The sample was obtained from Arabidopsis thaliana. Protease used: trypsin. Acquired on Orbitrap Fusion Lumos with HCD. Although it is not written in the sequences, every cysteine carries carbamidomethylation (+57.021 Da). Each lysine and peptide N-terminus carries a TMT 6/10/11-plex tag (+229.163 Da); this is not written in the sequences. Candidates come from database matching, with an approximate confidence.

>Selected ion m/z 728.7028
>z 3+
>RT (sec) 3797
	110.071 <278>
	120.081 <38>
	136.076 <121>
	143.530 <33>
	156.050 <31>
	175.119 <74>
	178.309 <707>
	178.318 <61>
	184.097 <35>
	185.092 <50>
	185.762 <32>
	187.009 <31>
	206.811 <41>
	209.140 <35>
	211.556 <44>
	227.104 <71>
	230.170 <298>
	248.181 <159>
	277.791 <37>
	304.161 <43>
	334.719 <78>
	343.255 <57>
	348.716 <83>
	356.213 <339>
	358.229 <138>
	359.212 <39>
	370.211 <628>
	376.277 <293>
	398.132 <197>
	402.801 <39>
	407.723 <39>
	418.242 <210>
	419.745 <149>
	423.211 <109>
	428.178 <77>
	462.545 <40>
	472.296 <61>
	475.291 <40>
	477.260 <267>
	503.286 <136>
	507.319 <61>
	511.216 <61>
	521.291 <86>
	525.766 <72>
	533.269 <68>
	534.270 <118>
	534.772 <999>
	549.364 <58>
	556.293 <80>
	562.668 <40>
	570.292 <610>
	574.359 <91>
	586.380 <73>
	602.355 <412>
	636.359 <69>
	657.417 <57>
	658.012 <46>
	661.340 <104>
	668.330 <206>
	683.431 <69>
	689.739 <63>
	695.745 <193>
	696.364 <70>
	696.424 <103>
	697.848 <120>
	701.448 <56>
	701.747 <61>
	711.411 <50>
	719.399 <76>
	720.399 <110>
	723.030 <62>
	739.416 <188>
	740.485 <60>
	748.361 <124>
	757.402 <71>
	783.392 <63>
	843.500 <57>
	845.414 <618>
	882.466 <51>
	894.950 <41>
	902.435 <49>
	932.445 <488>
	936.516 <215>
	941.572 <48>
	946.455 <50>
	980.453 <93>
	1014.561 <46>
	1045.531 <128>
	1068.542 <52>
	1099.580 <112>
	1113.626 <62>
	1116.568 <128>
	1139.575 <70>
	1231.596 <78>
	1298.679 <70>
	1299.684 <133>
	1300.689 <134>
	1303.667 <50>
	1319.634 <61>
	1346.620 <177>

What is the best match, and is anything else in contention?
#1 LCVHVDDALSPSQDVSGR, firm

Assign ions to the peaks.
110.071 imm(H); 175.119 y1; 185.092 int SP; 230.170 cleaved tag; 343.255 b1; 370.211 b4++; 418.242 y4; 419.745 b5++; 423.211 y8++; 428.178 int PSQD; 475.291 a2; 477.260 b6++; 503.286 b2; 525.766 b7-H2O++; 533.269 y5; 534.772 b7++; 570.292 b8++; 574.359 a3; 602.355 b3; 661.340 b10-H2O++; 723.030 precursor-NH3+++; 739.416 b4; 748.361 y7; 845.414 y8; 932.445 y9; 1045.531 y10; 1068.542 b7; 1116.568 y11; 1139.575 b8; 1231.596 y12; 1346.620 y13

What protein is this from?
(thale cress) hypothetical protein (AT9943_LOCUS21293, A0A7G2FDM0), residues 445 to 462; it is shared, with other genes numbering 3.

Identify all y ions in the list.
y1, y4, y5, y7, y8, y9, y10, y11, y12 and y13.